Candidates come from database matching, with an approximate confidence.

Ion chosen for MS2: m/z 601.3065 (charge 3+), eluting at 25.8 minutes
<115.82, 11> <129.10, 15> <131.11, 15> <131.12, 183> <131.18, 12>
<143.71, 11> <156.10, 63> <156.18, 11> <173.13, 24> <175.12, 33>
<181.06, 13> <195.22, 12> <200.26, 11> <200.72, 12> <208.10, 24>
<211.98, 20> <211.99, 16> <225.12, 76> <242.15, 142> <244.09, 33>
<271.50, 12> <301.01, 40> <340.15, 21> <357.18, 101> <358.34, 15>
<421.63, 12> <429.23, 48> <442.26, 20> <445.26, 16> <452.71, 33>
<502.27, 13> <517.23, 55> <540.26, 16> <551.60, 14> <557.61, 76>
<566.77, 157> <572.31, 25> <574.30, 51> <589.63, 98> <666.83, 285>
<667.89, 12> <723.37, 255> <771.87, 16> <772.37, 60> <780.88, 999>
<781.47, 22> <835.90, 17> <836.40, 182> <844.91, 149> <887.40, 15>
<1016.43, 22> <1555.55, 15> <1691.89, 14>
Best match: LQDIK(lac)VENTDENRR (90%)
Modifications: lactylation on K5; Theoretical neutral mass: 1800.8966 Da; Backbone bonds with an ion: 10 of 13
Peak assignments: 175.12 is y1, 225.12 is b2-NH3, 242.15 is b2, 244.09 is internal QD, 340.15 is b3-NH3, 357.18 is b3, 429.23 is internal DIK(lac), 445.26 is y3, 452.71 is y7²⁺, 517.23 is y8²⁺, 566.77 is y9²⁺, 574.30 is y4, 666.83 is y10²⁺, 723.37 is y11²⁺, 771.87 is y12-H2O²⁺, 772.37 is y6-H2O, 780.88 is y12²⁺, 835.90 is y13-H2O²⁺, 836.40 is y13-NH3²⁺, 844.91 is y13²⁺, 887.40 is y7-NH3, 1016.43 is y8-NH3

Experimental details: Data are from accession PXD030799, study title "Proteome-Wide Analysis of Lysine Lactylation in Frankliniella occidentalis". Organism: Frankliniella sp. BIOUG14947-G11. Conditions of this sample: material: whole insect; extract: anti-lactyllysine immunoaffinity enrichment. The proteins were cleaved with trypsin. Fragmentation by HCD; spectra measured on Q Exactive HF.